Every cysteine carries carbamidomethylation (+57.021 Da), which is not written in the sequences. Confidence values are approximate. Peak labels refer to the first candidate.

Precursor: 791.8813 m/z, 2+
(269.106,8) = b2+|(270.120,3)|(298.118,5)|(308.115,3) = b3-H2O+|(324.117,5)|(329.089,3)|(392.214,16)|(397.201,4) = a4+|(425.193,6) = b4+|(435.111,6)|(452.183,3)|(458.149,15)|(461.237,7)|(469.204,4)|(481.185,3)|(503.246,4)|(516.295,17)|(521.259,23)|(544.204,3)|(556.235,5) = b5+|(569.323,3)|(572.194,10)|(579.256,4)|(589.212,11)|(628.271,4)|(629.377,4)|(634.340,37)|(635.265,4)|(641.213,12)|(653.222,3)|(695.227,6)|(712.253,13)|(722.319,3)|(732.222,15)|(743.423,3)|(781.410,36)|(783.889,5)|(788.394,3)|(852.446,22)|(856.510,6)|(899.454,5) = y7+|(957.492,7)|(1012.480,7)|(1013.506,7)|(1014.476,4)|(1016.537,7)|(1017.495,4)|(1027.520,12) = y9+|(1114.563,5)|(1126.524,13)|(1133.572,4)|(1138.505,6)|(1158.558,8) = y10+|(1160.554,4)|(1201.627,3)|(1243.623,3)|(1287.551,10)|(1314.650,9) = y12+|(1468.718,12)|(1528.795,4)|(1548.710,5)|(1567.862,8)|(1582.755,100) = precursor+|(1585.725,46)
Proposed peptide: HMGVMAGDIYSVFR (0.90)
Modifications: none
Theoretical neutral mass: 1581.7432 Da
Precursor error: +3.1 ppm
Share of listed intensity explained: 25%
Bond coverage: 4 of 13
Protein match: Perilipin-2 (PLIN2, Q99541)
Species: Homo sapiens
Precursor neutral mass: 1581.748 Da
Stretches of unproven order: H1-M2, G3-V4, A6-G7, D8-R14

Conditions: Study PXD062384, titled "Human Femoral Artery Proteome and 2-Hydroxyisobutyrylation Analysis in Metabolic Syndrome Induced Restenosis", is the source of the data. Sample: Homo sapiens. The peptides come from proteins digested with trypsin. The spectra were recorded on timsTOF Pro. Fragment m/z values are singly charged equivalents where a charge could be assigned, and as recorded otherwise.